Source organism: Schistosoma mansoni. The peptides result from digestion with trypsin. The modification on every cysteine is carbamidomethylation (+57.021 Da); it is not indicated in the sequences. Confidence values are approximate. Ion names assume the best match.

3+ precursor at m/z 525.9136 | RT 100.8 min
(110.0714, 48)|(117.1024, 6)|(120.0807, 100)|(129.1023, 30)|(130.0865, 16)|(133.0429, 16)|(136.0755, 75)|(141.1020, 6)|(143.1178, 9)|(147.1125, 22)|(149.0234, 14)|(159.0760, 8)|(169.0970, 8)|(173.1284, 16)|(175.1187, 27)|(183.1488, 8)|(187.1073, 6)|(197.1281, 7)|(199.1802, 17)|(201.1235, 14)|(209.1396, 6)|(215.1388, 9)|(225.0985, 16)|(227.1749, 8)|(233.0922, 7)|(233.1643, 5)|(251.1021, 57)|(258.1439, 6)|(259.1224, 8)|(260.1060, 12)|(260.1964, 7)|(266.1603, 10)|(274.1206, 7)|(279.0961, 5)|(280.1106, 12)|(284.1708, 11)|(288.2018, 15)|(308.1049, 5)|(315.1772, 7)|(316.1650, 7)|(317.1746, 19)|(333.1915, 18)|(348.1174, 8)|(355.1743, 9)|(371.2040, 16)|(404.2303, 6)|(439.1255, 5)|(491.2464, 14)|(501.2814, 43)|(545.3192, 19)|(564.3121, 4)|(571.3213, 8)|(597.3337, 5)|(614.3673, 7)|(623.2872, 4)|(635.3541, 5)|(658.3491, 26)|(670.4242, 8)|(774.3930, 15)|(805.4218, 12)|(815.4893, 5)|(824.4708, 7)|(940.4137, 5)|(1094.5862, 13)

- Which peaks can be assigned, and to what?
  147.1125 y1 +K, 284.1708 y2 +H, 371.2040 y3 +S, 571.3213 y5 +SI, 658.3491 y6 +S, 805.4218 y7 +F, 260.1060 b2 +VC, 129.1023 y1-H2O, 130.0865 y1-NH3, 266.1603 y2-H2O, 110.0714 Imm-H, 120.0807 Imm-F, 133.0429 Imm-C(cam), 136.0755 Imm-Y

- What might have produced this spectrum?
  VCFSNYFSSISHK
Confidence: 99%

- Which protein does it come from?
  Putative cop-coated vesicle membrane protein P24 (Emp24/gp25l family) (G4VMT8), residues 90 to 102.

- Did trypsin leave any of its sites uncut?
  Missed sites: 0.